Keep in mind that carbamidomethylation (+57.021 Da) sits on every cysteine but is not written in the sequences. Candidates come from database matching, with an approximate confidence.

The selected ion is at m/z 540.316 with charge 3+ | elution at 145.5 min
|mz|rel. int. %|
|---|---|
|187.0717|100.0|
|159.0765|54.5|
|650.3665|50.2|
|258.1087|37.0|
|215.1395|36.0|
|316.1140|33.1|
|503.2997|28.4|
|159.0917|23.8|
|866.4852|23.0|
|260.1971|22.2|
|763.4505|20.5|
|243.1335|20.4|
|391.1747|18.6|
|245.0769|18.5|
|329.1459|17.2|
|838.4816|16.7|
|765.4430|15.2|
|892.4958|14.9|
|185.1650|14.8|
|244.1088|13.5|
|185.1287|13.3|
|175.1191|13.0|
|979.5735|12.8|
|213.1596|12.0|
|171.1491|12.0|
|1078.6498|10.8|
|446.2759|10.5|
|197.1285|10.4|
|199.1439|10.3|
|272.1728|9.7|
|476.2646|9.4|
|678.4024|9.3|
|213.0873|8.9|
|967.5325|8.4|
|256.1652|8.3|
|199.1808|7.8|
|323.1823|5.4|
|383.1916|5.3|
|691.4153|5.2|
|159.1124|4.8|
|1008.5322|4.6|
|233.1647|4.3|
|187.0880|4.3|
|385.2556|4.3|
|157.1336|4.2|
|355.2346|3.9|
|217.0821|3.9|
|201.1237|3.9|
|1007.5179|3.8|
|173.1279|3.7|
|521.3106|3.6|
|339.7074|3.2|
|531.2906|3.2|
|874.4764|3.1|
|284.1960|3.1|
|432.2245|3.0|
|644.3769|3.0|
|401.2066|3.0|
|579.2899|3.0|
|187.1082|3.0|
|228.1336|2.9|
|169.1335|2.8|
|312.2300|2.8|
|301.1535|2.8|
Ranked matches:
1. DAAAIVVLTSHGVLPR (confidence 99%)
Mods: none
Chemical formula: C72H123N21O21
Theoretical neutral mass: 1617.9202 Da
Share of listed intensity explained: 39%
Backbone bonds with an ion: 11 of 15
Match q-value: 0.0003
Protein match: Pyruvate kinase (THAPSDRAFT_31810, B8BVN3)
Location: 400-415
Measured neutral mass: 1617.926 Da
Residues the ladder does not order: D1-A2, I5-V6, H11-V13
Marked peaks: 159.0765 is a2+, 175.1191 is y1+, 187.0717 is b2+, 256.1652 is internal AAI, 258.1087 is b3+, 272.1728 is y2+, 284.1960 is internal AIV, 301.1535 is a4+, 312.2300 is internal IVV, 329.1459 is b4+, 339.7074 is y6++, 355.2346 is internal AAIV, 385.2556 is y3+, 678.4024 is y6+, 765.4430 is y7+, 866.4852 is y8+, 979.5735 is y9+, 1078.6498 is y10+

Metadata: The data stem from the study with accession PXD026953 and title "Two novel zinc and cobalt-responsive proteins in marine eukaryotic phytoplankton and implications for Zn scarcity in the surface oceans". The study asks how marine diatoms respond at the proteome level to scarce zinc and cobalt, and identifies two Zn/Co responsive proteins (ZCRP-A and ZCRP-B). In this dataset, Thalassiosira pseudonana cultures grown with added zinc (no cobalt) or with a range of added cobalt (no zinc) were analysed by label-free global proteomics. Log-phase biomass pooled from duplicate cultures; SDS/HEPES lysis, DTT/iodoacetamide, magnetic bead (SP3-like) cleanup, overnight trypsin digestion; reverse-phase LC-MS/MS on a Q Exactive, technical triplicate injections, spectral counting. Conditions of this sample: organism: Thalassiosira pseudonana; strain: CCMP1335; material: whole cells; treatment: cobalt added (no zinc); time: log phase; medium: EDTA-buffered trace metal seawater medium. Protease: trypsin. The mass spectrometer used for acquisition was Q Exactive.